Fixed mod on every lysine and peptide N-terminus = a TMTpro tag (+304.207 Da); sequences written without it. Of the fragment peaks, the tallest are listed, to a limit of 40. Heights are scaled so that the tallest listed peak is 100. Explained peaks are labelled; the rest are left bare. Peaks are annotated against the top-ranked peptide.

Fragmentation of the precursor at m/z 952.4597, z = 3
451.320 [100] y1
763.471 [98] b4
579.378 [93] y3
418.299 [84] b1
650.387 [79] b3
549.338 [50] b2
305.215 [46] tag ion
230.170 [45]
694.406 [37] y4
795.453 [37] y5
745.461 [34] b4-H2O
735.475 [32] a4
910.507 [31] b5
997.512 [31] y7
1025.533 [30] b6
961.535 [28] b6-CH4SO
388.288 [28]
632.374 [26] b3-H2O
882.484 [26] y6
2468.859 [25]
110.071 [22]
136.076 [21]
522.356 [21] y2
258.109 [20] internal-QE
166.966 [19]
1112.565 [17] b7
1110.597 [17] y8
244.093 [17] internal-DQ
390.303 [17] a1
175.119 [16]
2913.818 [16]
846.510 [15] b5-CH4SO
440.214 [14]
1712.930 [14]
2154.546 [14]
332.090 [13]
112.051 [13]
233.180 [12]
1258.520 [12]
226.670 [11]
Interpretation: LMTIM[Oxidation]DSM[Oxidation]NDQELDSTDGAK
Chance of being right: 99%
Calculated mass: 2854.3532 Da
Precursor error: +1.4 ppm

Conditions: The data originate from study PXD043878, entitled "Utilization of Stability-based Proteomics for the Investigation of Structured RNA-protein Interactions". The specimen is from Homo sapiens. Experimental condition: strain: LNCaP; material: nuclear lysate. Digestion enzyme: trypsin. Note that the data were acquired on Orbitrap Exploris 480 with HCD fragmentation.